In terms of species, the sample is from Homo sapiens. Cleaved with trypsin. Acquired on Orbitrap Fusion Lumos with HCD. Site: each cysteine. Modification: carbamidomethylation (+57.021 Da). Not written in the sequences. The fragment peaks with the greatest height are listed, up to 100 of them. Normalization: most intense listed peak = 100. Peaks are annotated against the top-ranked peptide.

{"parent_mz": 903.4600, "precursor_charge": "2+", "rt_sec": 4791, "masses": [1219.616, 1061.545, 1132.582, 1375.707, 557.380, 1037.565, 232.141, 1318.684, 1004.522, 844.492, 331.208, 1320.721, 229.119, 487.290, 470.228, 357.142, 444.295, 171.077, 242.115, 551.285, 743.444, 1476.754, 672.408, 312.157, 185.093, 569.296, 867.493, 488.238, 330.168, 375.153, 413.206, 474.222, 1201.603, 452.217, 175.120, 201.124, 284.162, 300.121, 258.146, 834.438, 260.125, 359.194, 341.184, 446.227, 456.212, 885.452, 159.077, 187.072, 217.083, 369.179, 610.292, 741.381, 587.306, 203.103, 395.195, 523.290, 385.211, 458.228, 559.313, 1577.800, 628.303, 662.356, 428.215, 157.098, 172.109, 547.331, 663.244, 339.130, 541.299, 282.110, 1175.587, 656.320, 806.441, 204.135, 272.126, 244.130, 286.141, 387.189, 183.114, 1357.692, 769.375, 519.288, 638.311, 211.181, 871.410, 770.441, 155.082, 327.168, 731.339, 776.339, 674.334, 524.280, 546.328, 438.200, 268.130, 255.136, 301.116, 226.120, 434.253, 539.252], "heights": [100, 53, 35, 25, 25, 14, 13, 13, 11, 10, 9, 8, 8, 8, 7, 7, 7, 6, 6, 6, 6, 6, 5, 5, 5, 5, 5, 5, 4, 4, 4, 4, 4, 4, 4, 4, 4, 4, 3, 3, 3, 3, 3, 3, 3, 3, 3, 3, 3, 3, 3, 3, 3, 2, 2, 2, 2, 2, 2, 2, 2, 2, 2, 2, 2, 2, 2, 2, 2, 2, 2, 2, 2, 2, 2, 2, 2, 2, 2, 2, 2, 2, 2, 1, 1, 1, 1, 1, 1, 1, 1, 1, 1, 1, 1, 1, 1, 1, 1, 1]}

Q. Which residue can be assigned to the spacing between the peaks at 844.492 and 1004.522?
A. A gap of 160.030 fits cysteine (C) with carbamidomethylation, residue mass 160.031.

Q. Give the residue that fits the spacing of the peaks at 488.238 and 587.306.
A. Observed difference: 99.068. Matching residue: valine (V). Residue mass: 99.068.

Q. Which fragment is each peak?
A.
175.120: y1
232.141: y2
331.208: y3
444.295: y4
557.380: y5
672.408: y6
743.444: y7
844.492: y8
1004.522: y9
1061.545: y10
1132.582: y11
1219.616: y12
1318.684: y13
1375.707: y14
1476.754: y15
1577.800: y16
229.119: b2
330.168: b3
488.238: b5
587.306: b6
674.334: b7
1201.603: y12-H2O
1357.692: y14-H2O
312.157: b3-H2O
413.206: b4-H2O
470.228: b5-H2O
569.296: b6-H2O
201.124: a2
559.313: a6
157.098: internal-GV
159.077: internal-TG
185.093: internal-TT-H2O
187.072: internal-AD
203.103: internal-TT
217.083: internal-N[+0.9840]T
226.120: internal-GVS-H2O
242.115: internal-TTG-H2O
244.130: internal-GVS
258.146: internal-TGV
260.125: internal-TTG
359.194: internal-TTGV
375.153: internal-N[+0.9840]TTG

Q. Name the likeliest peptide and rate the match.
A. LN[+0.9840]TTGVSAGCTADLLVGR - 98%

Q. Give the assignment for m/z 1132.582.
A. m/z 1132.582: y11, the last 11 residues (AGCTADLLVGR), charge 1+.

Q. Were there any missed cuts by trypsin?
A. None were missed.

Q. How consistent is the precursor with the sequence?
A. Taking 903.4567 as the calculated m/z, the error equals +3.6 ppm.

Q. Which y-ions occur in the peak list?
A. y1, y2, y3, y4, y5, y6, y7, y8, y9, y10, y11, y12, y13, y14, y15 and y16.